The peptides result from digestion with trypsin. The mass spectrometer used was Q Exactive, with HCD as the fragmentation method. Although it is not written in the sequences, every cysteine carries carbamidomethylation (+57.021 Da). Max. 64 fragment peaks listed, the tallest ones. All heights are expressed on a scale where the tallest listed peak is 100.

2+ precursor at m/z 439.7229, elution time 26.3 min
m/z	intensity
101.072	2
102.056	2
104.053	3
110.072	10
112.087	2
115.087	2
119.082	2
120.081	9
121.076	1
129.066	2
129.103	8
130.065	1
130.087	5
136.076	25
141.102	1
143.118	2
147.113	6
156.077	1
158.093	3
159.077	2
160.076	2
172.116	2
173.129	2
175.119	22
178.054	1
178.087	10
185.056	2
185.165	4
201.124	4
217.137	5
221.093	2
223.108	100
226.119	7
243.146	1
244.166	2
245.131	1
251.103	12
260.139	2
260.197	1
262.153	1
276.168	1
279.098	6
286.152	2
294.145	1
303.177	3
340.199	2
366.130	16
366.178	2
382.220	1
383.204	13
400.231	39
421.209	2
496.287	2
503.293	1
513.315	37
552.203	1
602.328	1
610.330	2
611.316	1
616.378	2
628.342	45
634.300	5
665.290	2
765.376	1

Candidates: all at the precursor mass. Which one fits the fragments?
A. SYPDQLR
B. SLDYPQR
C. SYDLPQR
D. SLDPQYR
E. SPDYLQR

Chosen: C (SYDLPQR). b and y ions matched: 3 for A, 4 for B, 7 for C, 2 for D and 2 for E.

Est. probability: 0.99
Assigned peaks: y1 at 175.119; y2 at 303.177; y3 at 400.231; y4 at 513.315; y5 at 628.342; b2 at 251.103; b3 at 366.130; y1-NH3 at 158.093; y2-NH3 at 286.152; y3-H2O at 382.220; y3-NH3 at 383.204; y4-NH3 at 496.287; y5-H2O at 610.330; y5-NH3 at 611.316; a2 at 223.108; int PQ at 226.119; int YD at 279.098; imm(Q) at 101.072; imm(R-NH3) at 112.087; imm(Y) at 136.076